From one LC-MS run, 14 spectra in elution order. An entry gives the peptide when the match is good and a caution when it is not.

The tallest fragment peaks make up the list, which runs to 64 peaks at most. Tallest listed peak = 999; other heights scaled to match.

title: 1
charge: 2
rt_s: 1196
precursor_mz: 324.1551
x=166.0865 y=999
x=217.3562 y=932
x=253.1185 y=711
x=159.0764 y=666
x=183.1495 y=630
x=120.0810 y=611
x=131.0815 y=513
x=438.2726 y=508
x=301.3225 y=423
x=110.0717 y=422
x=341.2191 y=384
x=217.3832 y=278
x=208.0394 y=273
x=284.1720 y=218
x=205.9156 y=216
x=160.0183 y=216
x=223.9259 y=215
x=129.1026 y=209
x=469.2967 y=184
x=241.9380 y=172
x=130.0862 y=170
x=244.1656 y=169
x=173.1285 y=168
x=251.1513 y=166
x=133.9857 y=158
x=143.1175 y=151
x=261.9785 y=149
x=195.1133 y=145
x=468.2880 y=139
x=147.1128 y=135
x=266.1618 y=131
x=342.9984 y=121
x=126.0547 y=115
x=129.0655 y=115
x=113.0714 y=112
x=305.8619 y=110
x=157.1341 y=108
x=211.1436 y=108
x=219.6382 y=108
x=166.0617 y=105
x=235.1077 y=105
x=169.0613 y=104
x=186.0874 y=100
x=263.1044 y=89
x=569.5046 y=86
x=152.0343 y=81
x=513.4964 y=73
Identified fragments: none
Top candidate: no peptide assigned

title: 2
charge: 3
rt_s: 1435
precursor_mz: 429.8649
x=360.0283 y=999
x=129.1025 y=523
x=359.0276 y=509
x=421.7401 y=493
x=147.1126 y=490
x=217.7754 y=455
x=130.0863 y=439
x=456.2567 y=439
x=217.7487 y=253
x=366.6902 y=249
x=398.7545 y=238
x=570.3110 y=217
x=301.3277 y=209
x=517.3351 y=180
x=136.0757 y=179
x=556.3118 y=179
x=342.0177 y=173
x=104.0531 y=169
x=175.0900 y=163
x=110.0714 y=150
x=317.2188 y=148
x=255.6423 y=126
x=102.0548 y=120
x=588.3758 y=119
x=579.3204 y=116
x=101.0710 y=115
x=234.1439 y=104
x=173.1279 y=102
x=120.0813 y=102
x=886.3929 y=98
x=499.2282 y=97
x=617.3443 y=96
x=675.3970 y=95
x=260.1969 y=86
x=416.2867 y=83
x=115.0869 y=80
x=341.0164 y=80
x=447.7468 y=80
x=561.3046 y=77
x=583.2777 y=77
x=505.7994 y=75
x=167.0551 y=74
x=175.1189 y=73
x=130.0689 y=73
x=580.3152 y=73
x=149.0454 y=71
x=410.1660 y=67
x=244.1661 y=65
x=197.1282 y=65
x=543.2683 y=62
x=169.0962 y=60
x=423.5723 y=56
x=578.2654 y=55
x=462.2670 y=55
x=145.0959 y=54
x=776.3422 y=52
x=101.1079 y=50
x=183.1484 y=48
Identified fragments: none
Top candidate: unknown

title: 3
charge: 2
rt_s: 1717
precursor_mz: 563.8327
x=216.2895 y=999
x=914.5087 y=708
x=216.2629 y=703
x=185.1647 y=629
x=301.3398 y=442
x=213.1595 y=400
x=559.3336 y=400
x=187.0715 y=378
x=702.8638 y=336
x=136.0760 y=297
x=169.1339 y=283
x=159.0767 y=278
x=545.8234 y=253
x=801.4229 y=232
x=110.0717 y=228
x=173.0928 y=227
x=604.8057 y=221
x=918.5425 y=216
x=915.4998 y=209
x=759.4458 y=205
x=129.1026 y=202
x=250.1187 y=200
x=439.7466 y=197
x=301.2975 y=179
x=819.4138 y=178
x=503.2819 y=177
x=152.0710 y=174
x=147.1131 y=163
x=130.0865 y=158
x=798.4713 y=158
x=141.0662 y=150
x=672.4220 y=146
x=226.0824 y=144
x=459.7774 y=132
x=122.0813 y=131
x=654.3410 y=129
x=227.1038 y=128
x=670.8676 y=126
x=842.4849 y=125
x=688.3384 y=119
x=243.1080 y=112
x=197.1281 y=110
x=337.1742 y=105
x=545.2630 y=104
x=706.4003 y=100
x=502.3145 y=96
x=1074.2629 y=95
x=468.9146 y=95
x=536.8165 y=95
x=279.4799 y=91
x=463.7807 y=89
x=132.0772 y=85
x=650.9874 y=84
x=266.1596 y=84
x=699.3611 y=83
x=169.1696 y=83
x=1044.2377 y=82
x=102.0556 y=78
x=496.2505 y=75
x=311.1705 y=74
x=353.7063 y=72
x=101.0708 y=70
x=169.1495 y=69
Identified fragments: none
Top candidate: no reliable match

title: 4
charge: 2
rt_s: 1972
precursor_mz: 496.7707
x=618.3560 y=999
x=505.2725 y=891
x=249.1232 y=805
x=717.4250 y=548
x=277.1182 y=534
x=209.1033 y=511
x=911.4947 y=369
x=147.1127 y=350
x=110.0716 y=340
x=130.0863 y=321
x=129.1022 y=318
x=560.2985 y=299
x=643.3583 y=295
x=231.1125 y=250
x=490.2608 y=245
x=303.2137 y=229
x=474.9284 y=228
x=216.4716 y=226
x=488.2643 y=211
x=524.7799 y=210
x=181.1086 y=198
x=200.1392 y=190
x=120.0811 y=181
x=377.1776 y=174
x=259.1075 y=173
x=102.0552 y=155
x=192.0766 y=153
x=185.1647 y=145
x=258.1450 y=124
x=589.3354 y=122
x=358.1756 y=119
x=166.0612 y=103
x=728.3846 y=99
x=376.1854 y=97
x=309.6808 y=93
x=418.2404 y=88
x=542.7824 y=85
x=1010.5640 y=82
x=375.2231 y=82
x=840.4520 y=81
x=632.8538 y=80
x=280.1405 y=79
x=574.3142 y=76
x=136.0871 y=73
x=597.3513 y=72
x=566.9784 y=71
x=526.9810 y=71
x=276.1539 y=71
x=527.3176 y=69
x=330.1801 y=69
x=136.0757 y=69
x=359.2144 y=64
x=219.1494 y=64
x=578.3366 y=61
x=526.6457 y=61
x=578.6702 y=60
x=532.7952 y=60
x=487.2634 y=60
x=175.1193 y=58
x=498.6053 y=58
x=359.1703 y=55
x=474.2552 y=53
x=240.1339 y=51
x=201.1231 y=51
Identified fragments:
y1 175.1193
b2 201.1231
y5^2 309.6808
y3 418.2404
y4-18 487.2634
y4 505.2725
y5 618.3560
Top candidate: TVSSLSKDR (medium)

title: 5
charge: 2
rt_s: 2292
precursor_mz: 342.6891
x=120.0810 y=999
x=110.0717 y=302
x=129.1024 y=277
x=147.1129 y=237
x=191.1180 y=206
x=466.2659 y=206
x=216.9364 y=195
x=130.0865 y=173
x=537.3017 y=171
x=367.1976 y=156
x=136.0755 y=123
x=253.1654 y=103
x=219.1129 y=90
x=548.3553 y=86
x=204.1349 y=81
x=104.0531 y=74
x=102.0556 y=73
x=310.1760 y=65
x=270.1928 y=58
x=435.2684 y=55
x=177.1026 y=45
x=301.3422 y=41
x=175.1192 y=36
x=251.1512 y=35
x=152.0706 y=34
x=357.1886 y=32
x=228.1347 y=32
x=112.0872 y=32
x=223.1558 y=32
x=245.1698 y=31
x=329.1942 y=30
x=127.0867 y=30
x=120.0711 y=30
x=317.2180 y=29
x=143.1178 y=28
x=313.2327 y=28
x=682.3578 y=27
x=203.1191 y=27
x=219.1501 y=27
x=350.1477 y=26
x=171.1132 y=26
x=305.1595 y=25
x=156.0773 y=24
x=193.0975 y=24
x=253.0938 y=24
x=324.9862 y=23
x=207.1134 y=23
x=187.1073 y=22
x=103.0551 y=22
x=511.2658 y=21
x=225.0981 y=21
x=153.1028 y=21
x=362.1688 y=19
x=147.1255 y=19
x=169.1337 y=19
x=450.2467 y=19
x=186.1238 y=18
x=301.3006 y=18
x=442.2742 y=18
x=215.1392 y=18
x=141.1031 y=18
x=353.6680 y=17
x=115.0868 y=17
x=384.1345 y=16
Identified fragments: none
Top candidate: no confident match

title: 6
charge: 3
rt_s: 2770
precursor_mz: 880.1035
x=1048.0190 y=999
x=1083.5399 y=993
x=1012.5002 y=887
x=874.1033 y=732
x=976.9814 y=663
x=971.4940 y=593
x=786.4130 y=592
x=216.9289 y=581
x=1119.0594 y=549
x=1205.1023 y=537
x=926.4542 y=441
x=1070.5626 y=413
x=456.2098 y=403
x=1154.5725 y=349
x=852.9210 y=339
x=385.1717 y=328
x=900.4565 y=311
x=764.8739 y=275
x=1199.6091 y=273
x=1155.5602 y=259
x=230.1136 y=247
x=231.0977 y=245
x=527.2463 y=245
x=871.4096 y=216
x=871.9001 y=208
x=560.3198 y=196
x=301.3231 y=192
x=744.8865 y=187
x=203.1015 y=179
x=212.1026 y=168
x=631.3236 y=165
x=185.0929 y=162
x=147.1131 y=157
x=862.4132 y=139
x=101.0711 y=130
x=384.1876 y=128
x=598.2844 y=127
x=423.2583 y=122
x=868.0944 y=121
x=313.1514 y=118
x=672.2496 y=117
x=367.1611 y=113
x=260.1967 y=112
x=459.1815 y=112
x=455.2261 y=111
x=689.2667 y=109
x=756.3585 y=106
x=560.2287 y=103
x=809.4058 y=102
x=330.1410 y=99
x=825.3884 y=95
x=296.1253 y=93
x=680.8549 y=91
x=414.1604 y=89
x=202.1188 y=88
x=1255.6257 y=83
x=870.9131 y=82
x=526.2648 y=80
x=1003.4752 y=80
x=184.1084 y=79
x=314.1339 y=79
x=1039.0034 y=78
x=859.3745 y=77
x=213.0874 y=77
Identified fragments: none
Top candidate: no confident match
Seems to contain ions of: TESNQEVANPEHYIK [z=2] - y1 147.1131, b2 231.0977, y2 260.1967, y3 423.2583, b5 560.2287, y4 560.3198, y6 786.4130, b8 859.3745, y7 900.4565, y8 971.4940, y9 1070.5626, y10 1199.6091

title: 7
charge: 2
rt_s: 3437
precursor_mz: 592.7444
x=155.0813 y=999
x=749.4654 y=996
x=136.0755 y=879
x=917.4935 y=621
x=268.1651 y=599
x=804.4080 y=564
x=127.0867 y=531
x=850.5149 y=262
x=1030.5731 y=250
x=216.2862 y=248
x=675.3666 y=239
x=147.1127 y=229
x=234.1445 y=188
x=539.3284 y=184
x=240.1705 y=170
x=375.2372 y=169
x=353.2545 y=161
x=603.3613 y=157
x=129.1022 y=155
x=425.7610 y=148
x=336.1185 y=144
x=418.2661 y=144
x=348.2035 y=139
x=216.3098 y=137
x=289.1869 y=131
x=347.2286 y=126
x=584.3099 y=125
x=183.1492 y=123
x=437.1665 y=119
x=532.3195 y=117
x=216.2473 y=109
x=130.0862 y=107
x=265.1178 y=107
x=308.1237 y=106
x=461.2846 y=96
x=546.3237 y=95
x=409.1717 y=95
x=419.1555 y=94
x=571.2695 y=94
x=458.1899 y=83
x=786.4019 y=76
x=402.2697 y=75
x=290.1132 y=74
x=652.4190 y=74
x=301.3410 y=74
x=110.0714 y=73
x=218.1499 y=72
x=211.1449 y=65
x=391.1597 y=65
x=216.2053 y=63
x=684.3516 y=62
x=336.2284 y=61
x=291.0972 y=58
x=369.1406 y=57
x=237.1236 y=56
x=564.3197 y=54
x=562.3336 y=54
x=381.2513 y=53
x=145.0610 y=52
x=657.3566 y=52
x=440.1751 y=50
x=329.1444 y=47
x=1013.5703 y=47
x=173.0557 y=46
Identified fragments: none
Top candidate: none found
Seems to contain ions of: GPLLEEQALSK [z=2] - y1 147.1127, b2 155.0813, y2 234.1445, b3 268.1651, y3 347.2286, b4 381.2513, y4 418.2661, y5 546.3237, y6 675.3666, y7 804.4080, y8 917.4935, y9 1030.5731

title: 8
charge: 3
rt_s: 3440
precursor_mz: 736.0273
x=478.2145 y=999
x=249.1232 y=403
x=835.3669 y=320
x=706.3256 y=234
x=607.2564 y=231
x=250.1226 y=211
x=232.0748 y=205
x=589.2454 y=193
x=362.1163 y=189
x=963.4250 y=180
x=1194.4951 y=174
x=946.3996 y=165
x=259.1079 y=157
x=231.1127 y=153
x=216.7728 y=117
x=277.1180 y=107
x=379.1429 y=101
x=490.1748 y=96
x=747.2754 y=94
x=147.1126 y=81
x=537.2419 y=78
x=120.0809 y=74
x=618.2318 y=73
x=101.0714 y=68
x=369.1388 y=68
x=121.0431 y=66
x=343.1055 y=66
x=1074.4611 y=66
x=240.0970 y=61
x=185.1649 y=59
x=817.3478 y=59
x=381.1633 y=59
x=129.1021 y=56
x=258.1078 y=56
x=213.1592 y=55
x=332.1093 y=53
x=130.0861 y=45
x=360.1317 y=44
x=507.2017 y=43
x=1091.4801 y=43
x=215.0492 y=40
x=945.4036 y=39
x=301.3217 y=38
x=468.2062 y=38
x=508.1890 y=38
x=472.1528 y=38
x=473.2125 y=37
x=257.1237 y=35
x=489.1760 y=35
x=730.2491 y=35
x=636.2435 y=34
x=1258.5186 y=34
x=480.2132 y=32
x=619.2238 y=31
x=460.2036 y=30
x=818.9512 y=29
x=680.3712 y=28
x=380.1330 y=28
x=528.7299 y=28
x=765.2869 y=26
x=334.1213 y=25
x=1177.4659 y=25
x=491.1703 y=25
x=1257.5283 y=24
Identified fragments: none
Top candidate: not identified
Seems to contain ions of: EFCQQEVEPMCK [z=2] - y1 147.1126, y2 250.1226, b2 277.1180, y3 381.1633, y4 478.2145, b4 508.1890, y5 607.2564, b5 636.2435, y6 706.3256, b6 765.2869, y7 835.3669, y8 963.4250, y9 1091.4801, y10 1194.4951

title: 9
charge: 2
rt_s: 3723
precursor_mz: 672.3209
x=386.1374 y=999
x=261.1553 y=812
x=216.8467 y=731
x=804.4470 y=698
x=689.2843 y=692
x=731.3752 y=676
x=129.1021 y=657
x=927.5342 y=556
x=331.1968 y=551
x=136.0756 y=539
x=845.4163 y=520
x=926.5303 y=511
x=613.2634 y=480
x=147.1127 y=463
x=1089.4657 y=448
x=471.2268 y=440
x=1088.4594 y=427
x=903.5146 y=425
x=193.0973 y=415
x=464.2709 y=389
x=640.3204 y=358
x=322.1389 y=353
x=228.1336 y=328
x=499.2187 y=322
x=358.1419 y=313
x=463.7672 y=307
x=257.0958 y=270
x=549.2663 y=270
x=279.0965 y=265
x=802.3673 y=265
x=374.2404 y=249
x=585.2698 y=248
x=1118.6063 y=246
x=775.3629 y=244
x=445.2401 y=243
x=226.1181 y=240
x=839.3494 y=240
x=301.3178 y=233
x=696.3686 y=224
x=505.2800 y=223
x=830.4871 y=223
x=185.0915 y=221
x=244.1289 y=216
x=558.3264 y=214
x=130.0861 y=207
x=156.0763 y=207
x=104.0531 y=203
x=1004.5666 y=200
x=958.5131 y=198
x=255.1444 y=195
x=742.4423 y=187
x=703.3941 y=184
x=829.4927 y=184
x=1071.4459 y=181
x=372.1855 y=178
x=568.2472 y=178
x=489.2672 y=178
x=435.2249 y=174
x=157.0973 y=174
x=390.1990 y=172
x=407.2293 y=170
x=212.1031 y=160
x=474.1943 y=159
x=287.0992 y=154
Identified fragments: none
Top candidate: unknown

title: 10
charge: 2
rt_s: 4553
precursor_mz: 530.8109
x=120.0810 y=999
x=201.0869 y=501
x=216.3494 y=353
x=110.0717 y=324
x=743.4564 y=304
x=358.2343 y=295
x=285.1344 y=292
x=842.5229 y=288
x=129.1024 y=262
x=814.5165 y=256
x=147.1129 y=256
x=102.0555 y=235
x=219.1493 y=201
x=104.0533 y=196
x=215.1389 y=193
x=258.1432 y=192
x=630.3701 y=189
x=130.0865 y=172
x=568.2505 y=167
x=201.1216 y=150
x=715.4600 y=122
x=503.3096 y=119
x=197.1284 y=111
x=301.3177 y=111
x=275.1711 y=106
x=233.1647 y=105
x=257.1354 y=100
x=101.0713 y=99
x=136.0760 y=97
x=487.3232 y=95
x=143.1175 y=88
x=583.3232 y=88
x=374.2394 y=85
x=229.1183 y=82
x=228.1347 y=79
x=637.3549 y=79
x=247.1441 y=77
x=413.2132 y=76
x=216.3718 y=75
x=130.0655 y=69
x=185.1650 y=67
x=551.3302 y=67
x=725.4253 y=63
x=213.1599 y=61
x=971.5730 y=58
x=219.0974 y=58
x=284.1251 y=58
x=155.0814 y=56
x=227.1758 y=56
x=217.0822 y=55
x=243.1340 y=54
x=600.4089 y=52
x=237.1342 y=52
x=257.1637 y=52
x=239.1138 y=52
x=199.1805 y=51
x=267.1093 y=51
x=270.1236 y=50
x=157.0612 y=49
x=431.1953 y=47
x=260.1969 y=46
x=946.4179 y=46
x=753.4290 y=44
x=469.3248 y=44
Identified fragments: none
Top candidate: unassigned

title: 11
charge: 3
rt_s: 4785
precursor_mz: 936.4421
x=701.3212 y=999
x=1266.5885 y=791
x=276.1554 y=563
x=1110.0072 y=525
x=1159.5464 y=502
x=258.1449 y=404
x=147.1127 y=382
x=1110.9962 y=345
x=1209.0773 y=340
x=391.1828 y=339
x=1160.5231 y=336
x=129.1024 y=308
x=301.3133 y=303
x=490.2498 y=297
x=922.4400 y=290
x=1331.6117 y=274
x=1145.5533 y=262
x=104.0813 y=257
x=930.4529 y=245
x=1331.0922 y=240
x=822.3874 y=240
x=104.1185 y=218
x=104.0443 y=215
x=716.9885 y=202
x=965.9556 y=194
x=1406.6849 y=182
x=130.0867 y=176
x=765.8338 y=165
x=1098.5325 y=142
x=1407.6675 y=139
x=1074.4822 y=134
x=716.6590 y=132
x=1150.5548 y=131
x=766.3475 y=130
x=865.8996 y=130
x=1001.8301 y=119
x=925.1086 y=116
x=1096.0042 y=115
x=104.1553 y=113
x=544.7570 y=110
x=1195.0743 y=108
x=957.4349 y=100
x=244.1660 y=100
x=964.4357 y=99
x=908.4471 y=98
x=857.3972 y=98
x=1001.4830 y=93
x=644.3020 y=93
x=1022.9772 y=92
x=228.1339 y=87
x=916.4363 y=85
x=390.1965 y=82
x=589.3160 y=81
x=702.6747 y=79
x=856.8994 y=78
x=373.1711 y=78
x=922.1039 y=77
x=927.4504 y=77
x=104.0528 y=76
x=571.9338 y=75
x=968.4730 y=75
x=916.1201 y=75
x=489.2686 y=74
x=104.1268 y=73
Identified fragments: none
Top candidate: unknown

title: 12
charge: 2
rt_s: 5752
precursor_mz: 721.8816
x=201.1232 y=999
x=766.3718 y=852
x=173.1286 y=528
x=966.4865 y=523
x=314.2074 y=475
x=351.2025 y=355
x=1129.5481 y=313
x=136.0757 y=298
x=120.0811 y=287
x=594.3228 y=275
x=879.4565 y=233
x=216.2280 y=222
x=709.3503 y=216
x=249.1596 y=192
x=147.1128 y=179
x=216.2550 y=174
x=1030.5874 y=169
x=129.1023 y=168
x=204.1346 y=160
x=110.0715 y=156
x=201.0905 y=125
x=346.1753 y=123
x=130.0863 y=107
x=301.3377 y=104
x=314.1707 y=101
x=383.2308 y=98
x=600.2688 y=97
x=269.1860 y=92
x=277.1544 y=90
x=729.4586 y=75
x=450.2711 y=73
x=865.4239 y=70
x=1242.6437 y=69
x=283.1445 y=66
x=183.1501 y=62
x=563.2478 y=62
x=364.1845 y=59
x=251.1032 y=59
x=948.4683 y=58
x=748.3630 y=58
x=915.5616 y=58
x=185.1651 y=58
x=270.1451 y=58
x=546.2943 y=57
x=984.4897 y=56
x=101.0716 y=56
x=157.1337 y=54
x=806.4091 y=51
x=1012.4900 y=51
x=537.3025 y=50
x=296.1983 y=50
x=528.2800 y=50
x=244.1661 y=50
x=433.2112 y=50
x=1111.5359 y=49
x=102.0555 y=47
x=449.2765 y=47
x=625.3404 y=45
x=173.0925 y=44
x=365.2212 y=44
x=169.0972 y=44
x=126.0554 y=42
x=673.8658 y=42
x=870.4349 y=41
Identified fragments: none
Top candidate: unknown

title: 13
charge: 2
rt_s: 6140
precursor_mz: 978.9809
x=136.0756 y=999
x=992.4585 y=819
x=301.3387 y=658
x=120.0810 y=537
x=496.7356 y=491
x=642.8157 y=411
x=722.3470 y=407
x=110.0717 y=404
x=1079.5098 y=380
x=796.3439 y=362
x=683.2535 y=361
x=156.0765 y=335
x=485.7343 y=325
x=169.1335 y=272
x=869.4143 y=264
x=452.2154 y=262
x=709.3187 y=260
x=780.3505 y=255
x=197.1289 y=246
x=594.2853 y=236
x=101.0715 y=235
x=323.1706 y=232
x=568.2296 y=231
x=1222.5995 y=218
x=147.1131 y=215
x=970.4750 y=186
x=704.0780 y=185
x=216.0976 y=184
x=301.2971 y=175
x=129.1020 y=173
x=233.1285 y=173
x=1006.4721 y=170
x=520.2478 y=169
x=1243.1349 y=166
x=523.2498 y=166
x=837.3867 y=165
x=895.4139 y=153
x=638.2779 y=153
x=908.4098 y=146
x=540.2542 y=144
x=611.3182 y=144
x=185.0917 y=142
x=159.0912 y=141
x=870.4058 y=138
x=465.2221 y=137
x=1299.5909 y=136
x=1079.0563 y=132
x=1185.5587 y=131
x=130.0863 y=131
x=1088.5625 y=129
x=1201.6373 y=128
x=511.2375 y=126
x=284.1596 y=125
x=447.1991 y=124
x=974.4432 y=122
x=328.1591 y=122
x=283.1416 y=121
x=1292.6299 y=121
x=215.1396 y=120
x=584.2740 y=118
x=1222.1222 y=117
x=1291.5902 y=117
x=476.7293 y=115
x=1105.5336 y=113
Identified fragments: none
Top candidate: no peptide assigned

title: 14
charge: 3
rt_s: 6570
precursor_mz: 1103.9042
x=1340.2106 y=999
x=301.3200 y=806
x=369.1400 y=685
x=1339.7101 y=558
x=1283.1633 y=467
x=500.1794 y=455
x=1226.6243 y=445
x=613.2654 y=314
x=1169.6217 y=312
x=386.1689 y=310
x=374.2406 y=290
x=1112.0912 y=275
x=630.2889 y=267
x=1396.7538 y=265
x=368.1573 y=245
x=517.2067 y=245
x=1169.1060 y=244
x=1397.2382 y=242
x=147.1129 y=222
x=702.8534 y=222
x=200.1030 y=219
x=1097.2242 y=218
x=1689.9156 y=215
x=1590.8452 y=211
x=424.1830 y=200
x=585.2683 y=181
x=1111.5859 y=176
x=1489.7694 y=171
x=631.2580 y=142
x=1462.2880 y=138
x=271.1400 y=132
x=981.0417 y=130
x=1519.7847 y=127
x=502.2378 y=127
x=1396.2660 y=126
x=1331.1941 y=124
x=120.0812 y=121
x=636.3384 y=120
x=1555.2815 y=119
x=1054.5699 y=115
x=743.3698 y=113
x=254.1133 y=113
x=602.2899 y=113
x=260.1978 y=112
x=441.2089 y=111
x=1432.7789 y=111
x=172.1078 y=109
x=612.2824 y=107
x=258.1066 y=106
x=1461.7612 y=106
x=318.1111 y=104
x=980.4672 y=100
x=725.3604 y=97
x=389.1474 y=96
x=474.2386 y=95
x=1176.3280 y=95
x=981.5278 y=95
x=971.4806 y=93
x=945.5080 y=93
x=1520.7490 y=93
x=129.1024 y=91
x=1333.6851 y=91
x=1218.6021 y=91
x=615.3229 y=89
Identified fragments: none
Top candidate: no peptide assigned

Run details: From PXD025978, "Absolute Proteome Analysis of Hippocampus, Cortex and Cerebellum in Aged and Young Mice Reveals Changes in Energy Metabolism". Sample: Mus musculus. Recorded for this sample: strain: C57BL/10J; extract: SDS lysate, MED FASP LysC and trypsin digest. Digest: trypsin. Fragmentation by HCD; spectra measured on Q Exactive HF.